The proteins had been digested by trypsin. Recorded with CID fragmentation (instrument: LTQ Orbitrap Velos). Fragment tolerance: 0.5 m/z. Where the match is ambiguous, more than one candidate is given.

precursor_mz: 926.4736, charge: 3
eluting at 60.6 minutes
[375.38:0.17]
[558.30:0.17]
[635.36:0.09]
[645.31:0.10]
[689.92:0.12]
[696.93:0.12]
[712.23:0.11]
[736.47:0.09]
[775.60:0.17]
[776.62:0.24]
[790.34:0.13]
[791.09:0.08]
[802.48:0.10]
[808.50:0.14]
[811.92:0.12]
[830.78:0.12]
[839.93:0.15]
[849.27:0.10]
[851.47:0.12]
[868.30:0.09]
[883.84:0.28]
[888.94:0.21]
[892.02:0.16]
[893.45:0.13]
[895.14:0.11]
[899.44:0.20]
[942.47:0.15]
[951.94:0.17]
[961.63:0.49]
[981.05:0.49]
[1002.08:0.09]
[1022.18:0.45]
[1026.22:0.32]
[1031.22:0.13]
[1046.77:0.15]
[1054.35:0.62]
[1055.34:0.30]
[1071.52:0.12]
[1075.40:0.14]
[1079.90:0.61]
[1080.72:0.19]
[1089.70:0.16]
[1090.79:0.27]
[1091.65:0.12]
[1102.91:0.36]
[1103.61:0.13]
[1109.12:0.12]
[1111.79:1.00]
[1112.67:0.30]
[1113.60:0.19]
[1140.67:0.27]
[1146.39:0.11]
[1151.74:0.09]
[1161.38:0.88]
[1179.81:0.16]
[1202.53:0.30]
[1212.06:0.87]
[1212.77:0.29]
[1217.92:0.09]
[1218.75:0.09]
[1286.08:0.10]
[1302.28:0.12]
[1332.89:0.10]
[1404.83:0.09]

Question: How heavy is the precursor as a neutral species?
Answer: Evaluating 3 × (m/z − 1.00728) gives 2776.399 Da.

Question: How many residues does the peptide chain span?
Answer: 27 residues long.

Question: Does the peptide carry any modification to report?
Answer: Yes, record oxidation on M8.

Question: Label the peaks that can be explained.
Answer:
* 375.38 = y3
* 775.60 = y7
* 961.63 = y9
* 1089.70 = y10
* 1217.92 = y11
* 1054.35 = y20²⁺
* 1111.79 = y21²⁺
* 1161.38 = y22²⁺
* 1212.06 = y23²⁺
* 808.50 = y23³⁺
* 1332.89 = y26²⁺
* 1071.52 = b11
* 1002.08 = b20²⁺
* 1109.12 = b22²⁺
* 1202.53 = b24²⁺
* 1302.28 = b26²⁺
* 635.36 = y18³⁺ or b13-H2O²⁺

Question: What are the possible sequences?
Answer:
1. LGGQTVDM[Oxidation]GPVESSSVKKGETLADTVR: 0.99